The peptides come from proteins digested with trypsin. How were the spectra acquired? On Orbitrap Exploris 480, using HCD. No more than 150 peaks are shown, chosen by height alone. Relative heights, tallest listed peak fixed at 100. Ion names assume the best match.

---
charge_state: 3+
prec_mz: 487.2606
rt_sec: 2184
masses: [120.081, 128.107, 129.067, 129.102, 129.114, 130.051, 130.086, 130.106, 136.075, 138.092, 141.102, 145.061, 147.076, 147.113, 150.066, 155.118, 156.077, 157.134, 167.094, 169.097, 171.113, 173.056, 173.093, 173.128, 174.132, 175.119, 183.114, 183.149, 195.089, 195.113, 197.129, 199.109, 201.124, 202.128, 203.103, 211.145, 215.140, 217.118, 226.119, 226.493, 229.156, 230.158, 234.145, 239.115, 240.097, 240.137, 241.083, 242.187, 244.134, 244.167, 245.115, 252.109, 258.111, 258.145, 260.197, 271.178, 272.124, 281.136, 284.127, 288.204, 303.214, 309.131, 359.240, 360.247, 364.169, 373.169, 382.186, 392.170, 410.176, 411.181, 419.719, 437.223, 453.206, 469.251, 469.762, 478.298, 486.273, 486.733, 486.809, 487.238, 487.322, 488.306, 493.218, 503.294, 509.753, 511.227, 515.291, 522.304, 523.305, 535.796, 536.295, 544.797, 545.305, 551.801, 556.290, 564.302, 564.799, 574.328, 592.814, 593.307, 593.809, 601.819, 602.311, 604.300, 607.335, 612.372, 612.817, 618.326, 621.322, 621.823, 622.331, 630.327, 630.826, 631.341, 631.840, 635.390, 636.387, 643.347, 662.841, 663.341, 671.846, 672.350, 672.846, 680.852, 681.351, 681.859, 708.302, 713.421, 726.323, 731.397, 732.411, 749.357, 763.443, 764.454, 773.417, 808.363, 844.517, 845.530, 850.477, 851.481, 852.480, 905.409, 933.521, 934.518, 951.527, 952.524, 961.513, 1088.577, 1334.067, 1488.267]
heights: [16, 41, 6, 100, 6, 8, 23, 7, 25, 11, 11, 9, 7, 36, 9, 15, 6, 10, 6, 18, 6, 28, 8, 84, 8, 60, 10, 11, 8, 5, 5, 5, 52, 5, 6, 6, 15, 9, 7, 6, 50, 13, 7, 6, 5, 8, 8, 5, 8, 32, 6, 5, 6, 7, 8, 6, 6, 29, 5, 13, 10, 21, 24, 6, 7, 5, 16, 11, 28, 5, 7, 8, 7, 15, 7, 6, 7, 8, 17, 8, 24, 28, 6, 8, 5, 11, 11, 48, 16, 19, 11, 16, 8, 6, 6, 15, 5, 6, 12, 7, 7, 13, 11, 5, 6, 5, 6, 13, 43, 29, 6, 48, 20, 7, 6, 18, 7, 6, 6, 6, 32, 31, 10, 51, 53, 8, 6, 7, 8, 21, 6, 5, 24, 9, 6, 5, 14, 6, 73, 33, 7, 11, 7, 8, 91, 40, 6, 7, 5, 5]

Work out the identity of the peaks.
imm(R) = 129.114; imm(Y) = 136.075; int. GH-CO = 167.094; a2+ = 173.128; a2+ iso1 = 174.132; y1+ = 175.119; b2-H2O+ = 183.114; int. GH = 195.089; b2+ = 201.124; b2+ iso1 = 202.128; int. HT = 239.115; b3-H2O+ = 240.137; int. GGH = 252.109; b3+ = 258.145; y2-NH3+ = 271.178; y2+ = 288.204; int. GGGH = 309.131; y3+ = 359.240; y3+ iso1 = 360.247; y4+ = 522.304; y4+ iso1 = 523.305; y9-H2O++ = 535.796; y9-H2O++ iso1 = 536.295; y9++ = 544.797; y10-H2O++ = 564.302; y10-H2O++ iso1 = 564.799; y11-H2O++ = 592.814; y11-NH3++ = 593.307; y11-NH3++ iso1 = 593.809; y11++ = 601.819; y12-H2O++ = 621.322; y12-H2O++ iso1 = 621.823; y12++ = 630.327; y12++ iso1 = 630.826; y5+ = 635.390; y13-H2O++ = 671.846; y13-H2O++ iso1 = 672.350; y13-H2O++ iso2 = 672.846; y13++ = 680.852; y13++ iso1 = 681.351; y6+ = 763.443; b9-NH3+ = 808.363; y7+ = 850.477; y7+ iso1 = 851.481; y7+ iso2 = 852.480; y8-H2O+ = 933.521; y8-H2O+ iso1 = 934.518; y8+ = 951.527; y8+ iso1 = 952.524; y9+ = 1088.577

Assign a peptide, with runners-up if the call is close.
VTGGGHTSQIYAIR
Probability correct: 99%
Lower-ranked matches: -

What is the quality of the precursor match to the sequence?
Theory gives m/z 487.2599; the error is then +1.4 ppm.

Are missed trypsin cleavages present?
None present.

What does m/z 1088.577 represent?
m/z 1088.577 = y9+; the last 9 residues (HTSQIYAIR), charge 1+.